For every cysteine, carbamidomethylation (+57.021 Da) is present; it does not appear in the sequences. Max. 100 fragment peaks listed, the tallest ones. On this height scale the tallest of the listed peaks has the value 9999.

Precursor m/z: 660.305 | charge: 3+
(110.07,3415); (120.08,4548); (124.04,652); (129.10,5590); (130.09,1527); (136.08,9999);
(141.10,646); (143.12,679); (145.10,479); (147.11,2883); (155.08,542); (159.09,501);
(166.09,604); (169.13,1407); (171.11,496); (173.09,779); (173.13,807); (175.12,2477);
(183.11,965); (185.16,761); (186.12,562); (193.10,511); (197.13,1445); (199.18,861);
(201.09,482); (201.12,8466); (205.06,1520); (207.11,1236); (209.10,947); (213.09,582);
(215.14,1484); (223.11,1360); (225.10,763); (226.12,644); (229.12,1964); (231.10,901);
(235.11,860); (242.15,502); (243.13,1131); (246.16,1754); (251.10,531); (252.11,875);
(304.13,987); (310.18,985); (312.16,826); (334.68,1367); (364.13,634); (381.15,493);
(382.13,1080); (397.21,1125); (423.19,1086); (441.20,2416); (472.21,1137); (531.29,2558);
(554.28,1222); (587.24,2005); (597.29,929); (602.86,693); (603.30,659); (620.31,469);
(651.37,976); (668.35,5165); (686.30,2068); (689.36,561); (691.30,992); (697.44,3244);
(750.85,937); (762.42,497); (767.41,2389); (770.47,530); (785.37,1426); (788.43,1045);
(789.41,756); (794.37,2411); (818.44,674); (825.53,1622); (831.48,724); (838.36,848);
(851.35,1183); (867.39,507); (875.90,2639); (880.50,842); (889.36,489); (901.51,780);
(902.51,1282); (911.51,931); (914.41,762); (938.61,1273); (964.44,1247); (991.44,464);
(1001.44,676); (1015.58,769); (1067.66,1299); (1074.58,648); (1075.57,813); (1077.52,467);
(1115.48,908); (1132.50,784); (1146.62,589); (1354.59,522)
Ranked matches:
- DLYSFDRDEAGLAESYK	90%
Share of listed intensity explained: 33%
Bond coverage: 7 of 16
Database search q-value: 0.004
Peak identities: 120.08 immonium F; 129.10 y(1)-H2O; 130.09 y(1)-NH3; 136.08 immonium Y; 147.11 y(1); 201.12 a(2); 229.12 b(2); 242.15 int AGL; 310.18 y(2); 397.21 y(3); 597.29 y(5); 750.85 y(13)^2+; 794.37 y(14)^2+; 867.39 y(15)-NH3^2+; 875.90 y(15)^2+

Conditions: Enzymatic digestion was performed using trypsin. The instrument in this experiment was Orbitrap Exploris 480; ions were fragmented by HCD.